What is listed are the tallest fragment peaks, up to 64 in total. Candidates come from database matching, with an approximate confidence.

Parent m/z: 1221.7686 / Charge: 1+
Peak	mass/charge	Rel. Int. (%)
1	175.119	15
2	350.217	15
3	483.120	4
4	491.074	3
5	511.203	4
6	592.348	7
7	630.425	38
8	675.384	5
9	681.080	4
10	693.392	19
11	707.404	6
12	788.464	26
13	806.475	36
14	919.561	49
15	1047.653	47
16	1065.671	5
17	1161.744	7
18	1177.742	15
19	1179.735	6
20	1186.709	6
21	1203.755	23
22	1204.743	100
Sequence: VIHLETLLKR
Assignment confidence: 0.99
Other contenders: nothing close
PTMs: none
Bond coverage: 6 of 9
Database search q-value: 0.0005
Ions assigned: 175.119 y1; 630.425 y5; 350.217 b3; 592.348 b5; 693.392 b6; 806.475 b7; 919.561 b8; 1047.653 b9; 675.384 b6-H2O; 788.464 b7-H2O; 1203.755 parent-H2O; 1204.743 parent-NH3

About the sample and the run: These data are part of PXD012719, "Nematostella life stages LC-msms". Organism: Nematostella vectensis. The peptides result from digestion with trypsin. Tandem mass spectra were obtained on Q Exactive. These are deconvoluted peaks, so an ion of higher charge, the precursor included, can appear at its 1+ m/z.